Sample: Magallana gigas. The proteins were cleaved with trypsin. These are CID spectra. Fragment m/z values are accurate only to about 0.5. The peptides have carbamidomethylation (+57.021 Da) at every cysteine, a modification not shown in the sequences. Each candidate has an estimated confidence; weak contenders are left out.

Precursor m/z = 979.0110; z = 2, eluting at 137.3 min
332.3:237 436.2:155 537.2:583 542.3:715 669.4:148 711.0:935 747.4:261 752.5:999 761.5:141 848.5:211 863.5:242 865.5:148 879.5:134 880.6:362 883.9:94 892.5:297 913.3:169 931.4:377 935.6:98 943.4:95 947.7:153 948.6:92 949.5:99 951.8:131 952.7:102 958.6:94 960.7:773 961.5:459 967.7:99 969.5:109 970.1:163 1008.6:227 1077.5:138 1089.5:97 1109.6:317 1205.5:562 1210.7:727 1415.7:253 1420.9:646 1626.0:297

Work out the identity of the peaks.
332.3: y3 +GQK | 542.3: y5 +PI | 752.5: y7 +PL | 880.6: y8 +Q | 1008.6: y9 +Q | 1109.6: y10 +T | 1210.7: y11 +T | 1420.9: y13 +PI | 711.0: y13^2 | 761.5: y14^2 +T | 892.5: y16^2 +DF | 436.2: b3 +(ac)-MDF | 537.2: b4 +T | 747.4: b6 +PI | 848.5: b7 +T | 949.5: b8 +T | 1077.5: b9 +Q | 1205.5: b10 +Q | 1415.7: b12 +PL | 1626.0: b14 +PI | 863.5: y8-17 | 931.4: b8-18 | 970.1: p-18^2

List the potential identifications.
- (ac)-MDFTPITTQQPLPIGQK, secure

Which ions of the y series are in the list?
y3, y5, y7, y8, y9, y10, y11, y13, y14 and y16.

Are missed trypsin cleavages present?
Count: 0.

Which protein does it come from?
N-acetyltransferase domain-containing protein (A0A8W8JDW3), residues 1 to 17; the same sequence is also encoded elsewhere (other genes: 2).